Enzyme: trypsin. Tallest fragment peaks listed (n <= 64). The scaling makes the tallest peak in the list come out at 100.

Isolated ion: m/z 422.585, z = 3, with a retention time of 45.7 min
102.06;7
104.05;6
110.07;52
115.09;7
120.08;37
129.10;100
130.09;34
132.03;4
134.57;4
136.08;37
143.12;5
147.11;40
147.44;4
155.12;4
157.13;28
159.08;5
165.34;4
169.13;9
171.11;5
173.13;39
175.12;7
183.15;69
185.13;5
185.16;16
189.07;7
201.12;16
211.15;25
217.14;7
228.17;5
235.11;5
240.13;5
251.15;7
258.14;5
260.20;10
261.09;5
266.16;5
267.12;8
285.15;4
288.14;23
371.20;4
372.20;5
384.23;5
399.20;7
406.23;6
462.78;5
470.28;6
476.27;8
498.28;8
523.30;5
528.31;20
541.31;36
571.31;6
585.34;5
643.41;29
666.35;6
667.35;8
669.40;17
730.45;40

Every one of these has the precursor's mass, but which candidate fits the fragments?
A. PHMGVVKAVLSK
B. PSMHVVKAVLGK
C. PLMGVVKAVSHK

C: PLMGVVKAVSHK. Matches (b and y ions) = 1 for A, 1 for B and 10 for C.

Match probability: 0.99
Annotation:
- y1+, 147.11
- y3+, 371.20
- y4+, 470.28
- y5+, 541.31
- y6+, 669.40
- y9++, 462.78
- y10++, 528.31
- b2+, 211.15
- b4+, 399.20
- b5+, 498.28
- y1-H2O+, 129.10
- y1-NH3+, 130.09
- y2-H2O+, 266.16
- y5-H2O+, 523.30
- a2+, 183.15
- int. AVS-H2O, 240.13
- int. AVS, 258.14
- int. MGV, 288.14
- M immonium, 104.05
- H immonium, 110.07